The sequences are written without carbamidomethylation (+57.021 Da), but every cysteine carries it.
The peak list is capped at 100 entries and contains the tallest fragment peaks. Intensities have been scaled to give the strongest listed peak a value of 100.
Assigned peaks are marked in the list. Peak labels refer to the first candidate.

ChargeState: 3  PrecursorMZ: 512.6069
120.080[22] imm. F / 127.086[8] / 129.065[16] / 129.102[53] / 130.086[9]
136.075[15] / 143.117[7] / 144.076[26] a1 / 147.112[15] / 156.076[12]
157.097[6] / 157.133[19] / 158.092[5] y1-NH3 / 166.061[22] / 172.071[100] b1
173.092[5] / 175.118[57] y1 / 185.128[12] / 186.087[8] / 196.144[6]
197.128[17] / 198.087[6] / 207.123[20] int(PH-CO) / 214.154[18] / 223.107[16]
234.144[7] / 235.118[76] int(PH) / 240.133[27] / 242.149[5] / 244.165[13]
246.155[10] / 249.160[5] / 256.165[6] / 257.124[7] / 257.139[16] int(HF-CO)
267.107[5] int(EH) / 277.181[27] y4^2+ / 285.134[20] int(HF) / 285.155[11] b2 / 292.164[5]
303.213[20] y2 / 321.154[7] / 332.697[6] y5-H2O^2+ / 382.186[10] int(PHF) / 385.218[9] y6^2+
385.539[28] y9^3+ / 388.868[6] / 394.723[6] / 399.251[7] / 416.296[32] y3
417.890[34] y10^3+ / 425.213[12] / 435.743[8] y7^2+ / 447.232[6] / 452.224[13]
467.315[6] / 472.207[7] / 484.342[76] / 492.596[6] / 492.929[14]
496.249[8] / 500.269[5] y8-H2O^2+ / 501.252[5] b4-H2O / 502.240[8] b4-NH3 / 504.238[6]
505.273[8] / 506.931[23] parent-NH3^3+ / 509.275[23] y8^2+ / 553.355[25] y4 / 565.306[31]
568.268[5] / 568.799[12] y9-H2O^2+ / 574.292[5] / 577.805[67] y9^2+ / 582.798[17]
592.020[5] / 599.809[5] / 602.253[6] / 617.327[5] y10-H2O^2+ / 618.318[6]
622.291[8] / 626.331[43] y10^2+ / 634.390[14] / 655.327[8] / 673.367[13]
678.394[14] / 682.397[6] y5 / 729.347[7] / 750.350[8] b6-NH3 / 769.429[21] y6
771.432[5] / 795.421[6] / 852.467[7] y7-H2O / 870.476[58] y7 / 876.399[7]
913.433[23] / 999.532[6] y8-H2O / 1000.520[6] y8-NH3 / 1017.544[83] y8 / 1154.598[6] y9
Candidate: [Carbamyl]-QLPHFTSEHIKR (0.99)
Mods: carbamylation on the N-terminus
Mass error: -1.0 ppm
Share of listed intensity explained: 57%
Backbone bonds with an ion: 11 of 11
Protein: U5 small nuclear ribonucleoprotein 200 kDa helicase (SNRNP200, O75643)
Protein positions: 1962-1973
Species: Homo sapiens
Measured neutral mass: 1534.799 Da
Residues whose order the peaks leave open: none

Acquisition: The origin of the sample is Homo sapiens. Sample details: clinical group: histologically normal; time: fetal; material: testis; extract: basic reversed-phase peptide fractionation; method: basic reversed-phase fractionation, LTQ Orbitrap Elite; fraction: 04. The protease here was trypsin. Fragmentation = HCD.